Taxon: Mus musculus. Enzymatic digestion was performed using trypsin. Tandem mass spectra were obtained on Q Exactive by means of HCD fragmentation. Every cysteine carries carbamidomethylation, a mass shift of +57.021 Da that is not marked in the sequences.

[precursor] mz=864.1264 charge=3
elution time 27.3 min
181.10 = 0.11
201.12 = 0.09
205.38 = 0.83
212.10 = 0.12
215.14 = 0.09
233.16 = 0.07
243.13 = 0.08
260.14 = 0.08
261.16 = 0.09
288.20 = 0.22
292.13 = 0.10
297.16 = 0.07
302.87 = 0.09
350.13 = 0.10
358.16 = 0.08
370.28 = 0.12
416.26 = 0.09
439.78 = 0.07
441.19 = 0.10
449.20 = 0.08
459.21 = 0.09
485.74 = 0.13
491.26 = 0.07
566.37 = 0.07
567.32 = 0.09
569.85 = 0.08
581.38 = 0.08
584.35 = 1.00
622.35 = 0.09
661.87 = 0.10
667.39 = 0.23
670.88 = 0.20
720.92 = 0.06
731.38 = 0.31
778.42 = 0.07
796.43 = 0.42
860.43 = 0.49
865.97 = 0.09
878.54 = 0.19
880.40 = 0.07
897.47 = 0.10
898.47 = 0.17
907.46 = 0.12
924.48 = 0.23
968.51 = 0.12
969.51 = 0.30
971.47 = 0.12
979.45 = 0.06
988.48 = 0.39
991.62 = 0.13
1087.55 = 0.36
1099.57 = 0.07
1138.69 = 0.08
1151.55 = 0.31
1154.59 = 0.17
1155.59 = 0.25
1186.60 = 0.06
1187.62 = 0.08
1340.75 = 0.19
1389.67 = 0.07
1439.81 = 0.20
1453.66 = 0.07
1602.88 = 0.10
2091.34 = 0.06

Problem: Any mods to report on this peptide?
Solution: Affirmative: oxidation on M17.

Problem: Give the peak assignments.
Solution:
y2 +LR: 288.20
y3 +Q: 416.26
y5 +PA: 584.35
y6 +M(+15.99): 731.38
y7 +E: 860.43
y8 +Q: 988.48
y9 +Y: 1151.55
b3 +KLK: 370.28
b5 +PN: 581.38
b8 +PSL: 878.54
b8++: 439.78
b9 +L: 991.62
b10 +F: 1138.69
b10++: 569.85
b12 +SD: 1340.75
b12++: 670.88
b13 +V: 1439.81
b14 +Y: 1602.88
b15++ +Q: 865.97
y5-NH3: 567.32
y6-CH4SO: 667.39
y7-CH4SO: 796.43
y8-CH4SO: 924.48
y8-H2O++: 485.74
y9-CH4SO: 1087.55
b12-H2O++: 661.87
internal SL: 201.12
internal PN: 212.10
internal LF-CO: 233.16
internal LF: 261.16
internal YQ: 292.13
internal PAQ: 297.16
internal FSD: 350.13
internal FSDV: 449.20
internal PNPSLL: 622.35

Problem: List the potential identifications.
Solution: KLKPNPSLLFSDVYQEM(+15.99)PAQLR
How sure: 99%
Probably co-isolated: LEDTLWAGLTDQHVK (2+, m/z 863.44): b2 243.13, b3 358.16, b4 459.21, y8 897.47, y9 968.51, y10 1154.59